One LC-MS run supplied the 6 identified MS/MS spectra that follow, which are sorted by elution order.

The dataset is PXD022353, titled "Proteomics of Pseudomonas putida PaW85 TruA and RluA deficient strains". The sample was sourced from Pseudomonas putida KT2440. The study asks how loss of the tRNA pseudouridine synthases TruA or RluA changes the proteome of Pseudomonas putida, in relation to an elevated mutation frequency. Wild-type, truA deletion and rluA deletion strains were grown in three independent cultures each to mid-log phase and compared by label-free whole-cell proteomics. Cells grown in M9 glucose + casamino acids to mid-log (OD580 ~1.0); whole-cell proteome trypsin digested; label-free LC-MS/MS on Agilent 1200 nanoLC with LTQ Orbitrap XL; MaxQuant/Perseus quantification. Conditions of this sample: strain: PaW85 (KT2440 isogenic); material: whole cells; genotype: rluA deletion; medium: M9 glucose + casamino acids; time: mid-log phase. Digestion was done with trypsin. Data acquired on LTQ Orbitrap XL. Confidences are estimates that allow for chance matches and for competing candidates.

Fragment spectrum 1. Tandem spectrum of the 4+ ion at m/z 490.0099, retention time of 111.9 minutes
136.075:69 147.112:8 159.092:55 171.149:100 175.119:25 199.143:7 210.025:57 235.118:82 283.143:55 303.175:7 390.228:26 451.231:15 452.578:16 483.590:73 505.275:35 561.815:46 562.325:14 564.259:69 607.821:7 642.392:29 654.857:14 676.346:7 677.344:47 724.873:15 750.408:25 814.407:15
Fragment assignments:
* 147.112 = y1
* 564.259 = y6
* 677.344 = y7
* 814.407 = y8
* 607.821 = y12^2+
* 676.346 = y13^2+
* 451.231 = y13^3+
* 724.873 = y14^2+
* 483.590 = y14^3+
* 199.143 = b2
* 171.149 = a2
* 235.118 = int PH
* 136.075 = imm. Y
Best candidate: VVFYPHTTVVHIGGESSK - 0.90
Modifications: none; Monoisotopic mass: 1956.0105 Da; Mass error: -0.0 ppm; Protein: Glycosyl transferase (PP_3135, Q88I66); Species: Pseudomonas putida

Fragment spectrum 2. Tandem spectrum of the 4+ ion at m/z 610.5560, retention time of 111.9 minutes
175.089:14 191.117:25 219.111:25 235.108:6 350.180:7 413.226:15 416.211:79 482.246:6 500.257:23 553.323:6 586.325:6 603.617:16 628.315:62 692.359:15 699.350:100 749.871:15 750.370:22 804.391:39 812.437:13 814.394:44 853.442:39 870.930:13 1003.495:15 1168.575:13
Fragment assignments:
* 553.323 = y4
* 853.442 = y7
* 1168.575 = y10
* 692.359 = y12^2+
* 749.871 = y13^2+
* 814.394 = y14^2+
* 870.930 = y15^2+
* 413.226 = b4
* 500.257 = b5
* 628.315 = b6
* 699.350 = b7
* 350.180 = b7^2+
* 812.437 = b8
* 482.246 = b5-18
* 750.370 = y13^2+ isotope
Best candidate: RNAASQALEDSKSDIGWGHQIR - 0.90
Modifications: none; Monoisotopic mass: 2438.2051 Da; Mass error: -4.2 ppm; Protein: Peptide chain release factor 2 (prfB, A0A140FW22); Species: Pseudomonas putida

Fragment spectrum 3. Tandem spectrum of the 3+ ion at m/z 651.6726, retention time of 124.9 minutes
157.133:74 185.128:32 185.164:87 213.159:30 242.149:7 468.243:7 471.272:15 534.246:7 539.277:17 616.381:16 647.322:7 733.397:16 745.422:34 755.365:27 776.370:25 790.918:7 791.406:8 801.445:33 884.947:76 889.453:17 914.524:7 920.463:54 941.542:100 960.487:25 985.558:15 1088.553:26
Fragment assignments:
* 616.381 = y5
* 745.422 = y6
* 941.542 = y8
* 471.272 = y8^2+
* 733.397 = y13^2+
* 790.918 = y14^2+
* 884.947 = y16^2+
* 920.463 = y17^2+
* 185.128 = b2
* 242.149 = b3
* 157.133 = a2
Best candidate: LAGMDGHMAKPVELSQLR - 0.90
Modifications: none; Monoisotopic mass: 1951.9972 Da; Mass error: -0.6 ppm; Protein: histidine kinase (PP_4824, Q88DK1); Species: Pseudomonas putida

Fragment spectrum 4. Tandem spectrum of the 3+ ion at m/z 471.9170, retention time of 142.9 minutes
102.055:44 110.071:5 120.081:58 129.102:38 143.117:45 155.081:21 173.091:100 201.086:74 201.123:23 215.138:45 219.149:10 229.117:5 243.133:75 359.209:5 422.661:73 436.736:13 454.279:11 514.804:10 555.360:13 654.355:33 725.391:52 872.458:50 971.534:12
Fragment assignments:
* 454.279 = y4
* 654.355 = y6
* 725.391 = y7
* 872.458 = y8
* 436.736 = y8^2+
* 971.534 = y9
* 201.086 = b2
* 129.102 = y1-18
* 173.091 = a2
* 201.123 = int EV-28
* 215.138 = int EL-28
* 229.117 = int EV
* 243.133 = int EL
* 102.055 = imm. E
* 110.071 = imm. H
* 120.081 = imm. F
Best candidate: AELEVFAAEHGLK - 0.99
Modifications: none; Monoisotopic mass: 1412.7300 Da; Mass error: -0.6 ppm; Protein: 3,4-dihydroxy-2-butanone 4-phosphate synthase (ribAB-I, Q88QH7); Species: Pseudomonas putida

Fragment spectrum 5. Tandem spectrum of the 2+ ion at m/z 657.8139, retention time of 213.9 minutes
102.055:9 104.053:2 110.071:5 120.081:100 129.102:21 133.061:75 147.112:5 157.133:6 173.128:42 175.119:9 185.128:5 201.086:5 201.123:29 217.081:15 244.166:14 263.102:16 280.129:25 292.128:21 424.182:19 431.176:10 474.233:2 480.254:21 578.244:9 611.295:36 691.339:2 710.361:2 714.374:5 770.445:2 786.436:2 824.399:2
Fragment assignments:
* 133.061 = y1
* 280.129 = y2
* 424.182 = y4
* 217.081 = b2
* 431.176 = b4
* 578.244 = b5
* 263.102 = y2-17
* 173.128 = int IS-28
* 201.123 = int IS
* 292.128 = int SGF
* 120.081 = imm. F
Best candidate: TDVDFISISGFN - 0.99
Modifications: none; Monoisotopic mass: 1313.6139 Da; Mass error: -0.5 ppm; Protein: Glycerol-3-phosphate dehydrogenase [NAD(P)+] (gpsA, Q88FC9); Species: Pseudomonas putida

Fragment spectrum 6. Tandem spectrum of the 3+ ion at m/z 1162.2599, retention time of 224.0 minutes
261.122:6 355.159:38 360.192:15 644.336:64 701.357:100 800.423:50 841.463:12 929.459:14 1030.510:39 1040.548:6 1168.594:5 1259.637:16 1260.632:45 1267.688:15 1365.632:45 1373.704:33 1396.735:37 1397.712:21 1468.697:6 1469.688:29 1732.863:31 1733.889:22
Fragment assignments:
* 644.336 = y6
* 701.357 = y7
* 800.423 = y8
* 929.459 = y9
* 1030.510 = y10
* 1260.632 = y12
* 1373.704 = y13
* 1732.863 = y16
* 841.463 = b8
* 1040.548 = b10
* 1168.594 = b11
* 261.122 = int PY
* 355.159 = int PEQ
* 360.192 = int PYV
Best candidate: VLAQLC[+57.0215]GVQAQTEPEQPYVLVMTEVGPSDVAR - 0.90
Modifications: carbamidomethylation on C6; Monoisotopic mass: 3483.7378 Da; Mass error: +5.8 ppm; Protein: phosphoenolpyruvate--protein phosphotransferase (Pput_0816, A5VYL9); Species: Pseudomonas putida